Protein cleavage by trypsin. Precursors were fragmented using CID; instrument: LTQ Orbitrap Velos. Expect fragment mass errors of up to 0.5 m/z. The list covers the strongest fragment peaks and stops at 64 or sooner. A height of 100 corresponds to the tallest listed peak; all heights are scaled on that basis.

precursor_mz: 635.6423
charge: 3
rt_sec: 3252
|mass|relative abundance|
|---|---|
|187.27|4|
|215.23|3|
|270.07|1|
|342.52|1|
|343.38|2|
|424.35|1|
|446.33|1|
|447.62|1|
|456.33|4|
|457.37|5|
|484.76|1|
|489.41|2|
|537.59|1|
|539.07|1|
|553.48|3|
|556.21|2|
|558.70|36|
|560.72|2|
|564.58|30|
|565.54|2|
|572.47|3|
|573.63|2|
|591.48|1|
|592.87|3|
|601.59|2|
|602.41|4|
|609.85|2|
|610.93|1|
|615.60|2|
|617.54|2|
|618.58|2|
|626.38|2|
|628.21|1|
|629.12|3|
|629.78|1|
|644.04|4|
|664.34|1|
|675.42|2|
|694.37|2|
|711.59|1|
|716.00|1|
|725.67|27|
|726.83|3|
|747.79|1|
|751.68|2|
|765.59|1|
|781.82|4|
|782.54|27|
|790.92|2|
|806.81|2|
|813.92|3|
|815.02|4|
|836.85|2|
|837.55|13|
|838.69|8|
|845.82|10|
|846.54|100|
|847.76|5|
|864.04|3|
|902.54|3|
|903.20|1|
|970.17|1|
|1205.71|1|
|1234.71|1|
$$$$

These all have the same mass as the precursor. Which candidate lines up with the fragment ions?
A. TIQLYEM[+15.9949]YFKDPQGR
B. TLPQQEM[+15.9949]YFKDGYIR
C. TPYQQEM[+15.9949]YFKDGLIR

Answer: A
The counts of b and y ions that match are 14 for A, 4 for B and 6 for C.

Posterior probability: 99%
Assignments: 187.27 [a2+]; 343.38 [b3+]; 456.33 [b4+]; 457.37 [y4+]; 564.58 [y13+++]; 572.47 [y5+]; 644.04 [y10++]; 725.67 [y11++]; 781.82 [y12++]; 837.55 [b13++]; 845.82 [y13++]; 902.54 [y14++]